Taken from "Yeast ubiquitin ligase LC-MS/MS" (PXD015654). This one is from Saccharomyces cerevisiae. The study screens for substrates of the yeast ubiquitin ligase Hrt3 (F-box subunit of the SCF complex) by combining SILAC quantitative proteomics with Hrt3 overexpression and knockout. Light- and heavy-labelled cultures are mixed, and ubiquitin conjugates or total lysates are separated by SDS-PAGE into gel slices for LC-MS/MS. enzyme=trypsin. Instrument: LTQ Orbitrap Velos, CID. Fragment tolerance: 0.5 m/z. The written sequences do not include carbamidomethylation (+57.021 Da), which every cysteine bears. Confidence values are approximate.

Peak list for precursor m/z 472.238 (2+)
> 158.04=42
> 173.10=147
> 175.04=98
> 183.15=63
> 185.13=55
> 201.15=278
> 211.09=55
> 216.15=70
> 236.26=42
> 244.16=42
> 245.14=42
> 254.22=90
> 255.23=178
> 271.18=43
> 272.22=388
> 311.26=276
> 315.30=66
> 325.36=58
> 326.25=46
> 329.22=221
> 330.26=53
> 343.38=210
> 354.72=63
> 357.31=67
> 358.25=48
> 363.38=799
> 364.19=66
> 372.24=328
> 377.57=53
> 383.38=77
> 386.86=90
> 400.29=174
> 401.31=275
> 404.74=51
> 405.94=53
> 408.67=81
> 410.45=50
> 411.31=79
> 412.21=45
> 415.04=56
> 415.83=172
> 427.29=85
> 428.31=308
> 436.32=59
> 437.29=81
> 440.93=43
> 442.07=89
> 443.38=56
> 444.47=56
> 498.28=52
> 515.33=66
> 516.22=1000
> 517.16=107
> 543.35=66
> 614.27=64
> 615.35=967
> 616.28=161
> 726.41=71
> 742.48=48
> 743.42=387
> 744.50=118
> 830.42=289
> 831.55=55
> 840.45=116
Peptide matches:
- ISQVDESR[+10.0083] [99%]
Formula: C31[13C]6H64N8[15N]4O16
Monoisotopic mass: 942.4646 Da
Intensity explained: 75%
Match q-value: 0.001
Protein's organism: Saccharomyces cerevisiae
Neutral mass: 942.461 Da
Explained peaks: 173.10 a2, 183.15 b2-H2O, 185.13 y1, 201.15 b2, 254.22 y2-H2O, 255.23 y2-NH3, 272.22 y2, 311.26 b3-H2O, 329.22 b3, 363.38 y6-H2O++, 372.24 y6++, 400.29 a4, 401.31 y3, 411.31 b4-NH3, 415.83 y7++, 428.31 b4, 498.28 y4-H2O, 515.33 a5, 516.22 y4, 517.16 y4 isotope, 543.35 b5, 615.35 y5, 616.28 y5 isotope, 726.41 y6-NH3, 743.42 y6, 744.50 y6 isotope, 830.42 y7, 831.55 y7 isotope